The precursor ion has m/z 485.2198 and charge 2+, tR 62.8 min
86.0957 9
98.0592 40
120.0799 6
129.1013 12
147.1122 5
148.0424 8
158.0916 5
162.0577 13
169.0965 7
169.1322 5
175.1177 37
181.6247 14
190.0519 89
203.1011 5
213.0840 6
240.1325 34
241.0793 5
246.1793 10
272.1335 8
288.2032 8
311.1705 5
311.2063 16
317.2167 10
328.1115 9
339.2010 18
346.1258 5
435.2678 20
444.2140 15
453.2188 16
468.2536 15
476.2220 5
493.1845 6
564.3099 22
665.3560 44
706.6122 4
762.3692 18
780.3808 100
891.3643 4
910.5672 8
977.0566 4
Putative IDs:
* [+42.0106]-M[+15.9949]DTEFLR, probability 0.99
Modifications: acetylation on the N-terminus and oxidation on M1 | Monoisotopic mass: 968.4273 Da | Mass error: -2.4 ppm | Share of listed intensity explained: 58% | Backbone bonds with an ion: 6 of 6 | Neutral mass: 968.425 Da | Residues the ladder does not order: none
Annotation: [(86.0957, "L/I immonium"), (120.0799, "F immonium"), (158.0916, "y1-NH3"), (162.0577, "a1"), (175.1177, "y1"), (190.0519, "b1"), (241.0793, "b2-CH4SO"), (288.2032, "y2"), (435.2678, "y3"), (453.2188, "precursor-CH4SO++"), (564.3099, "y4"), (665.3560, "y5"), (762.3692, "y6-H2O"), (780.3808, "y6")]

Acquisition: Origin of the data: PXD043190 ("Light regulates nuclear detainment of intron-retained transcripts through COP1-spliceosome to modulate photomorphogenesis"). Sampled organism(s): Arabidopsis thaliana. Conditions of this sample: genotype: DCS2 overexpression (YFP tag); treatment: immunoprecipitation bait DCS2 (YFP tag). Protein cleavage by trypsin. Note that the data were acquired on Orbitrap Fusion with HCD fragmentation.